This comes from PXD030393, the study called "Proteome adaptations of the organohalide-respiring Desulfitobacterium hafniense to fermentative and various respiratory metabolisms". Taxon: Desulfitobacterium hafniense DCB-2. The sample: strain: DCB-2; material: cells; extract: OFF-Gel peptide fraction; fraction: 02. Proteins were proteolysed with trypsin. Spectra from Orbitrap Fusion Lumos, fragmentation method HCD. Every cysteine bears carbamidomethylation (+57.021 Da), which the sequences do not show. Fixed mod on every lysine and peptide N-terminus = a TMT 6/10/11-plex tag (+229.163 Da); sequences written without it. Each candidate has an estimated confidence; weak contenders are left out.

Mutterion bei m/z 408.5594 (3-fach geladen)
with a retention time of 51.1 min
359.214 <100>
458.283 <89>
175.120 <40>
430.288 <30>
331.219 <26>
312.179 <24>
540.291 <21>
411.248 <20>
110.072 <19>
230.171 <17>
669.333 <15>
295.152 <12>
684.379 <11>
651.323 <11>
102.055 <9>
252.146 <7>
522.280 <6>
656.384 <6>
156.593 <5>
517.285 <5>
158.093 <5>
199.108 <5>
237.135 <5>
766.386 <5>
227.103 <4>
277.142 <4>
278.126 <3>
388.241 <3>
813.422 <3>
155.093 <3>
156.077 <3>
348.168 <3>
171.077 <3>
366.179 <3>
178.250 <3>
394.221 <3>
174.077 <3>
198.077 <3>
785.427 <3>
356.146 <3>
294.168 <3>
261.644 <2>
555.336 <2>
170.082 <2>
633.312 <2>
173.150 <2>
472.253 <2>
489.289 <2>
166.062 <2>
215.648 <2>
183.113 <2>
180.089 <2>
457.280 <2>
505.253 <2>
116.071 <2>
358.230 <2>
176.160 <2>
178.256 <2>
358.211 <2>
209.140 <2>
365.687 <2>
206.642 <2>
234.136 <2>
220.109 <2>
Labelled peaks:
| m/z | ion |
|---|---|
| 175.120 | y1 +R |
| 312.179 | y2 +H |
| 156.593 | y2^2 |
| 411.248 | y3 +V |
| 540.291 | y4 +E |
| 669.333 | y5 +E |
| 766.386 | y6 +P |
| 359.214 | b1 +E |
| 458.283 | b2 +V |
| 555.336 | b3 +P |
| 684.379 | b4 +E |
| 813.422 | b5 +E |
| 158.093 | y1-NH3 |
| 294.168 | y2-H2O |
| 295.152 | y2-NH3 |
| 394.221 | y3-NH3 |
| 522.280 | y4-H2O |
| 261.644 | y4-H2O^2 |
| 651.323 | y5-H2O |
| 331.219 | a1 |
| 430.288 | a2 |
| 656.384 | a4 |
| 785.427 | a5 |
| 199.108 | internal PE-CO |
| 209.140 | internal VH-CO |
| 227.103 | internal PE |
| 237.135 | internal VH |
| 348.168 | internal EVH-H2O |
| 356.146 | internal PEE |
| 366.179 | internal EVH |
| 102.055 | Imm-E |
| 110.072 | Imm-H |
| 230.171 | tag ion |
What it could be:
* EVPEEVHR (confidence 99%)
Modifications: only the fixed ones
Molecular formula: C50[13C]4H87N14[15N]O17
Calculated mass: 1222.6509 Da
Intensity explained: 86%
Protein match: Peptidase C39-like domain-containing protein (Dhaf_4029, B8FT23)
Species: Desulfitobacterium hafniense
Specificity: one end was not made by the enzyme
Order not fixed by the main ion series: none